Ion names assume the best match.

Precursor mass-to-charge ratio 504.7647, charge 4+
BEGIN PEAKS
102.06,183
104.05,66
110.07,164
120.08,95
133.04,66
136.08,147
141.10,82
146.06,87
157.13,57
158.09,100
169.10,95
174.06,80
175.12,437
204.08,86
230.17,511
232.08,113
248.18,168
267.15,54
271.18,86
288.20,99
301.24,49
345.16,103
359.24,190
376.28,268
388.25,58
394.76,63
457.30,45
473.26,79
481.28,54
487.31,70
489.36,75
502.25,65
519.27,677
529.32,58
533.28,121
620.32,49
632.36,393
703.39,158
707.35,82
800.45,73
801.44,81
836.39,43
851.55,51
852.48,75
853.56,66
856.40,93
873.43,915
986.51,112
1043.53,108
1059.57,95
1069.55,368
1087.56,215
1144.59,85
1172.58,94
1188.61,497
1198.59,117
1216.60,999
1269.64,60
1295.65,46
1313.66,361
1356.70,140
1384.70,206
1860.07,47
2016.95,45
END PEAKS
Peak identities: 175.12 y(1), 288.20 y(2), 359.24 y(3), 519.27 y(4), 632.36 y(5), 703.39 y(6), 800.45 y(7), 473.26 b(3), 873.43 b(6), 986.51 b(7), 1087.56 b(8), 1216.60 b(9), 1313.66 b(10), 1384.70 b(11), 158.09 y(1)-NH3, 271.18 y(2)-NH3, 502.25 y(4)-NH3, 856.40 b(6)-NH3, 1069.55 b(8)-H2O, 1198.59 b(9)-H2O, 1295.65 b(10)-H2O, 1059.57 a(8), 1188.61 a(9), 1356.70 a(11), 141.10 PA-CO internal, 169.10 PA internal, 204.08 C(+57.02)A-CO internal, 232.08 C(+57.02)A internal, 345.16 AIC(+57.02) internal, 102.06 imm(E), 133.04 imm(C(cam)), 230.17 intact tag
Candidate peptides: {"(+229.16)-AGDREDITEPAIC(+57.02)ALR": "very strong"}
Formula: C81[13C]4H143N24[15N]O29S
Mass error: -0.6 ppm
Matched intensity: 74%
Backbone bonds with an ion: 11 of 15
Species: Homo sapiens
Precursor neutral mass: 2015.030 Da

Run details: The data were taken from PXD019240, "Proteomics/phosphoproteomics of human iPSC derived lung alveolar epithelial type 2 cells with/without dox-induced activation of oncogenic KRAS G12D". Taxon: Homo sapiens. Conditions of this sample: strain: iPSC line with NKX2-1 GFP and SFTPC tdTomato reporters; material: iPSC-derived alveolar epithelial type 2 cells; genotype: doxycycline-inducible KRAS G12D in AAVS1; extract: whole proteome; tmt mix: doxycycline vs vehicle. Cleavage enzyme: trypsin. The measurements were made on Q Exactive HF-X. Multiply charged fragments may be listed at their singly charged m/z, since the data were charge-deconvoluted.